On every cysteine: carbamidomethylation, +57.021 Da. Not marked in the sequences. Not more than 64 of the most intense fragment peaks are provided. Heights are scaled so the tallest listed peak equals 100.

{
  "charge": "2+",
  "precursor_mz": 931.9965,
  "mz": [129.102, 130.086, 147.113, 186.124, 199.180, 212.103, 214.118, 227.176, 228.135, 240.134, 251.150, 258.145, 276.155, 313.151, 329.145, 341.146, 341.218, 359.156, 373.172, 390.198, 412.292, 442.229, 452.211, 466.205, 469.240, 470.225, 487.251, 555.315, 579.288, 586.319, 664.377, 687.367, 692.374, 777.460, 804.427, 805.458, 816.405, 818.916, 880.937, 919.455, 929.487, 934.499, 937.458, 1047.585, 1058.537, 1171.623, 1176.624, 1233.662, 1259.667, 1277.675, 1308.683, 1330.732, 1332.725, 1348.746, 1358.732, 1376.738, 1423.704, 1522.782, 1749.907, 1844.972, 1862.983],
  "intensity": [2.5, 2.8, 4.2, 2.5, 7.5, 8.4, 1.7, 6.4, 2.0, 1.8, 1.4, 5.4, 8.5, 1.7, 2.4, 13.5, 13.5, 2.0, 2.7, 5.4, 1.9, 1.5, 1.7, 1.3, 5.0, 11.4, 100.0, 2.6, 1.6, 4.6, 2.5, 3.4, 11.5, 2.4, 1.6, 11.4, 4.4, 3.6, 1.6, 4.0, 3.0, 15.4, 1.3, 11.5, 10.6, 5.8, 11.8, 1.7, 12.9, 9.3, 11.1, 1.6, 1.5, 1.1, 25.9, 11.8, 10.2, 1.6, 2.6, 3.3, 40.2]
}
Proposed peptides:
1. ILNVDHLEIETVPNEK, probability 99%
Mods: none
Elemental formula: C82H135N21O28
Calculated mass: 1861.9785 Da
Precursor mass error: -0.1 ppm
Explained intensity: 94%
Backbone bonds with an ion: 15 of 15
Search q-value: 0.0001
Protein match: Methylmalonyl-CoA epimerase (NVIE_028610, A0A060HPR9)
Protein positions: 23-38
Neutral mass: 1861.978 Da
Order not shown by the fragments: none
Assignments:
487.25  y4
1862.98  precursor
1358.73  b12-H2O
934.50  b8
341.22  b3
341.15  PNE internal
1259.67  b11-H2O
1176.62  b10
1376.74  b12
1047.59  b9
692.37  b6
805.46  b7
470.23  y4-NH3
1308.68  y11
1058.54  y9
1423.70  y12
1277.68  b11
276.16  y2
212.10  PN internal
199.18  a2
227.18  b2
1171.62  y10
258.15  y2-H2O
390.20  y3
469.24  y4-H2O
586.32  y5
816.41  y7
147.11  y1
818.92  y14^2
687.37  y6
929.49  y8
130.09  y1-NH3
373.17  y3-NH3
1749.91  y15
555.32  b5
186.12  NV-CO internal
129.10  y1-H2O
664.38  a6
329.15  NVD internal
777.46  a7
228.14  LN internal
214.12  NV internal
1522.78  y13
442.23  LNVD internal
251.15  HL internal
466.21  NVDH internal
1348.75  a12

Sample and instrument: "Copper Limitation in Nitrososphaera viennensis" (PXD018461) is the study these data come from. The sample was obtained from Nitrososphaera viennensis EN76. Conditions of this sample: strain: EN76; material: cells; treatment: copper limitation (TETA chelator); time: 13 days; extract: TRIzol protein extract. Proteolytic enzyme: trypsin. Instrument of acquisition: Q Exactive Plus. These are deconvoluted peaks, so an ion of higher charge, the precursor included, can appear at its 1+ m/z.